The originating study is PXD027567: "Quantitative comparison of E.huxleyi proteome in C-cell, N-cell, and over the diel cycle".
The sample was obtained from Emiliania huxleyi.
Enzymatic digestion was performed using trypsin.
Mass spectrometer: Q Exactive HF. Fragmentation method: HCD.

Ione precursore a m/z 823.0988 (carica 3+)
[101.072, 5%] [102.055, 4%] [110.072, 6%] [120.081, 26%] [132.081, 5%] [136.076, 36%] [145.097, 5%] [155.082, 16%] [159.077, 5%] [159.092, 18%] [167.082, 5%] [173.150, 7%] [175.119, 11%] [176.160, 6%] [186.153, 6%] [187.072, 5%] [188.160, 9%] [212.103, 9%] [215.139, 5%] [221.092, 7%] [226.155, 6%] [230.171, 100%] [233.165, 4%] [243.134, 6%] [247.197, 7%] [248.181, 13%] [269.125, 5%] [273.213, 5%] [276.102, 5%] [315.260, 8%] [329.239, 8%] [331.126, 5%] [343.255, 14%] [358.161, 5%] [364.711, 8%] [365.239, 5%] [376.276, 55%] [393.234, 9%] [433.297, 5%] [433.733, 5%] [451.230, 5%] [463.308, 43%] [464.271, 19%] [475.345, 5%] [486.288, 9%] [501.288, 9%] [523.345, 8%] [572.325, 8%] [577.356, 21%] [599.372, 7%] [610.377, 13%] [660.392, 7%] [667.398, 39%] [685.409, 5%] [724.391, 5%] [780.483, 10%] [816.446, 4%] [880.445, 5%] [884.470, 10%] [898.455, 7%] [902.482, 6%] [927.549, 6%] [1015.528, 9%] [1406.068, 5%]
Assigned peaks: 376.276 = y1; 463.308 = y2; 610.377 = y3; 667.398 = y4; 780.483 = y5; 927.549 = y6; 393.234 = b1; 464.271 = b2; 577.356 = b3; 724.391 = b4; 898.455 = b6; 660.392 = b4-CH4SO; 880.445 = b6-H2O; 365.239 = a1; 155.082 = internal PG; 276.102 = internal M[+15.9949]Q; 101.072 = imm Q; 120.081 = imm F; 136.076 = imm Y; 230.171 = intact tag
Top candidate: [+229.1629]-YALM[+15.9949]SSPGVGGM[+15.9949]QFLGFSK[+229.1629], very high
Modifications: a TMT 6/10/11-plex tag on the N-terminus, oxidation on M4, oxidation on M12 and a TMT 6/10/11-plex tag on K19
Molecular formula: C106[13C]8H177N23[15N]2O31S2
Precursor error: +2.1 ppm
Share of listed intensity explained: 59%
Cleavages seen: 11 of 18
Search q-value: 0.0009
Observed mass: 2466.275 Da